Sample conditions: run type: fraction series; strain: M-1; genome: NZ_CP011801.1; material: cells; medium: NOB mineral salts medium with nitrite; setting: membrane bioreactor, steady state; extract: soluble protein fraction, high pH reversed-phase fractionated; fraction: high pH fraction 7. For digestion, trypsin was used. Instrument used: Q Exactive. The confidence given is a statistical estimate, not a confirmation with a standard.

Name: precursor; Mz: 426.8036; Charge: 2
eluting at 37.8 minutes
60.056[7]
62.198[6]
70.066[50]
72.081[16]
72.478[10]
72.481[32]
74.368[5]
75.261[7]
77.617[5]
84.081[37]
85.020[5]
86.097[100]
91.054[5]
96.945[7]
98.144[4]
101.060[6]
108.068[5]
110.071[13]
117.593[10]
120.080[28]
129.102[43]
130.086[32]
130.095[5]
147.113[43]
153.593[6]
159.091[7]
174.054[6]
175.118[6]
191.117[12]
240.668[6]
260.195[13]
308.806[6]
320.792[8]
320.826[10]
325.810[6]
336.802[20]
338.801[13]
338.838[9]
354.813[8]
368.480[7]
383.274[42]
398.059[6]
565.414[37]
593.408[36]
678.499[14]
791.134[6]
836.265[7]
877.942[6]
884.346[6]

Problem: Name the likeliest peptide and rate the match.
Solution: RLLPILK (strong, 90%)

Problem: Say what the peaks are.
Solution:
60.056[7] [?]
62.198[6] [?]
70.066[50] [imm P]
72.081[16] [?]
72.478[10] [?]
72.481[32] [?]
74.368[5] [?]
75.261[7] [?]
77.617[5] [?]
84.081[37] [imm K-NH3]
85.020[5] [?]
86.097[100] [imm L/I]
91.054[5] [?]
96.945[7] [?]
98.144[4] [?]
101.060[6] [?]
108.068[5] [?]
110.071[13] [?]
117.593[10] [?]
120.080[28] [?]
129.102[43] [y1-H2O]
130.086[32] [y1-NH3]
130.095[5] [?]
147.113[43] [y1]
153.593[6] [?]
159.091[7] [?]
174.054[6] [?]
175.118[6] [?]
191.117[12] [?]
240.668[6] [b4^2+]
260.195[13] [y2]
308.806[6] [?]
320.792[8] [?]
320.826[10] [?]
325.810[6] [?]
336.802[20] [?]
338.801[13] [?]
338.838[9] [?]
354.813[8] [?]
368.480[7] [?]
383.274[42] [b3]
398.059[6] [?]
565.414[37] [a5]
593.408[36] [b5]
678.499[14] [?]
791.134[6] [?]
836.265[7] [?]
877.942[6] [?]
884.346[6] [?]

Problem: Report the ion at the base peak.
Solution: Assignment for m/z 86.097: imm L/I, i.e. the immonium ion of leucine or isoleucine.